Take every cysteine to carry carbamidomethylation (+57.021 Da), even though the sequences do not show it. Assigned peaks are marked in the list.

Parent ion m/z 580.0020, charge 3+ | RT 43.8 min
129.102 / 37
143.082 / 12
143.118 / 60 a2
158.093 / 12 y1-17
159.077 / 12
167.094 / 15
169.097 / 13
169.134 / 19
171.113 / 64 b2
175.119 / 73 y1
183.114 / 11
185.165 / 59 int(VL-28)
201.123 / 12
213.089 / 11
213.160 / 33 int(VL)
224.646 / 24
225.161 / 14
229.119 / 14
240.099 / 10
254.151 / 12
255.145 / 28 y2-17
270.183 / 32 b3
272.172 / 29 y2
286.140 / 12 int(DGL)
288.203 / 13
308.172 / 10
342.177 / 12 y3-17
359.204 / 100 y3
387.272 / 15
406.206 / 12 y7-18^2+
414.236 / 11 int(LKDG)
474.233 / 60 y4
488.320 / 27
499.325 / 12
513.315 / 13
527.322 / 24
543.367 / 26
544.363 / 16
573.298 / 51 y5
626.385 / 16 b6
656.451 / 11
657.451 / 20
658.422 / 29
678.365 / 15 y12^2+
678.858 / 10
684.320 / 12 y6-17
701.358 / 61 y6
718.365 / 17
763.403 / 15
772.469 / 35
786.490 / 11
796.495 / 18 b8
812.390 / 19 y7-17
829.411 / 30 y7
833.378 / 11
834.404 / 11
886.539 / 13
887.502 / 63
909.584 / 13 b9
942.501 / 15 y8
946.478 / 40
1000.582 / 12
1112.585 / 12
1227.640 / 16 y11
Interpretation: VAVLKDGLLQQVDSPR (confidence 0.99)
PTMs: none; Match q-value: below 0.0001; Protein's organism: Streptomyces peucetius; Measured neutral mass: 1736.984 Da; Residues the ladder does not order: V1-A2, G7-L8

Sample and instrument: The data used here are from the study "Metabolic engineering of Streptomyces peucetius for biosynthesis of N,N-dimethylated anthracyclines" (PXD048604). The specimen is from Streptomyces peucetius subsp. caesius. Protease for the digest: trypsin. Fragmentation was carried out by HCD, with Q Exactive HF as the instrument.